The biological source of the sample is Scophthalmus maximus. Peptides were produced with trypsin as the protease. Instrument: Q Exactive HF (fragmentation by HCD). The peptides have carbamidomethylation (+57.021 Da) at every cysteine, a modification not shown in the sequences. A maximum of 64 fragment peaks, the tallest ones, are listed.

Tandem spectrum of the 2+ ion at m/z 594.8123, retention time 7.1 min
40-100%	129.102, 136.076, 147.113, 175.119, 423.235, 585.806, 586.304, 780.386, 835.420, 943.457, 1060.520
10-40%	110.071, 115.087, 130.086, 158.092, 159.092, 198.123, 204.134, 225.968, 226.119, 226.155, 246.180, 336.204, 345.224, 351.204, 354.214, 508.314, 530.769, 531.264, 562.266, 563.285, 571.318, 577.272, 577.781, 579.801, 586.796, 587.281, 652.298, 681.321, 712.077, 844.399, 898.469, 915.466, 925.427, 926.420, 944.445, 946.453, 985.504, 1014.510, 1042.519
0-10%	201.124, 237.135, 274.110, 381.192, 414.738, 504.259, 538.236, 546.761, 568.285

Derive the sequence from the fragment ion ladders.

The precursor, m/z 594.8123 with charge state 2+, has neutral mass 1187.610 Da.

y series (read from the C-terminus; start 19.018, water plus a proton):
y1 147.113: +128.095 = K
y2 246.180: +99.067 = V
y4 508.314: +262.134 = perhaps V + Y (order unknown)
y? 835.420: +327.106 = a gap that this step does not resolve
y? 1060.520: +225.100 = perhaps P + Q (order unknown)
MH+ - last y ion: 128.10 = K

b ladder, read from the N-terminal end, beginning with a proton (1.007):
b2 226.155: +225.148 = perhaps K + P (order unknown)
b3 354.214: +128.059 = Q
b? 681.321: +327.107 = a gap that this step does not resolve
b? 780.386: +99.065 = V
b? 943.457: +163.071 = Y
b? 1042.519: +99.062 = V
What remains between the final b ion and the whole peptide (MH+, less water)? 128.09 = K

Joining the ladders at b 226.155 and y 1060.520: 97.05 = P

Combined: KPQ(327.107 Da)VYVK. These steps give only the mass of each gap.

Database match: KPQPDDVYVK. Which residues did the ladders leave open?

327.107: PDD, 327.107 by calculation
The peptide's calculated mass is 1187.619 Da.

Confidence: 0.90
Annotation:
  129.102 y1-H2O
  130.086 y1-NH3
  136.076 Imm-Y
  147.113 y1
  198.123 internal PQ-CO
  226.119 internal PQ
  226.155 b2
  246.180 y2
  336.204 b3-H2O
  354.214 b3
  508.314 y4
  530.769 y9^2
  585.806 parent-H2O^2
  586.304 parent-NH3^2
  652.298 internal PQPDDV
  681.321 b6
  780.386 b7
  835.420 y7
  926.420 b8-NH3
  943.457 b8
  946.453 y8-NH3
  1042.519 b9
  1060.520 y9